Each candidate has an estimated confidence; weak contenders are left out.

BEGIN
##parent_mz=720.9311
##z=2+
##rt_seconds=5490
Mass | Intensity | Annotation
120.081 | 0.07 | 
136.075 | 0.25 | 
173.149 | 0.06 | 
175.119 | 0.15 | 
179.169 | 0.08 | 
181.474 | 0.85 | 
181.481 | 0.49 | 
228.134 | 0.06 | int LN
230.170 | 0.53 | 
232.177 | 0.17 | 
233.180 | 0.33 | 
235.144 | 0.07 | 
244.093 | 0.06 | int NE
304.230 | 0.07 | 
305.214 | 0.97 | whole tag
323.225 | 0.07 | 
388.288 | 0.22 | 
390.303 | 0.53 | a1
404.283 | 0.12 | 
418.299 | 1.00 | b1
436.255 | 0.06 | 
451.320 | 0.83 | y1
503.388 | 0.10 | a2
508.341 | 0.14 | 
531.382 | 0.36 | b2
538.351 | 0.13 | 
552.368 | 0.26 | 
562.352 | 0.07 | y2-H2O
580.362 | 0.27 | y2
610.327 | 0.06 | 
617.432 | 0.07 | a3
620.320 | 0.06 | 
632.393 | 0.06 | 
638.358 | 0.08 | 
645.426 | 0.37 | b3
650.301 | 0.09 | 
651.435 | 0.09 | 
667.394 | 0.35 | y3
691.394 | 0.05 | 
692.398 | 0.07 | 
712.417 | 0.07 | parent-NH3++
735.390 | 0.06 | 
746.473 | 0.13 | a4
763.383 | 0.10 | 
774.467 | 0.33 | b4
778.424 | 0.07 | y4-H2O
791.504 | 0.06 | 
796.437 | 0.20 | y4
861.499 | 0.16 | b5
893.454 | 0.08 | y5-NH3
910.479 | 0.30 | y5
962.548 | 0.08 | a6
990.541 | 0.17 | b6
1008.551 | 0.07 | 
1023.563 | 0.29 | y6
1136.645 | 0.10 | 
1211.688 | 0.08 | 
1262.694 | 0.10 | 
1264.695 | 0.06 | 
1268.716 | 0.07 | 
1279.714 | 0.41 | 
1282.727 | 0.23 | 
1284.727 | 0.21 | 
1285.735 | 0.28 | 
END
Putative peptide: (tmtpro)-LLNESEK(tmtpro) (confidence 0.99)
PTMs: a TMTpro tag on the N-terminus and a TMTpro tag on K7 | Theoretical neutral mass: 1439.8481 Da | Intensity explained: 51% | Bond coverage: 6 of 6 | Neutral mass: 1439.848 Da

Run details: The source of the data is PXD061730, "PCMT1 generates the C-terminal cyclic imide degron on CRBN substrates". Species in the dataset: Homo sapiens and Mus musculus. The sample: run type: fraction series; material: hippocampus; tmt channels: wild type and Crbn knockout mice (4 each); fraction: 4. Digestion was done with trypsin. Acquired on Orbitrap Eclipse with HCD.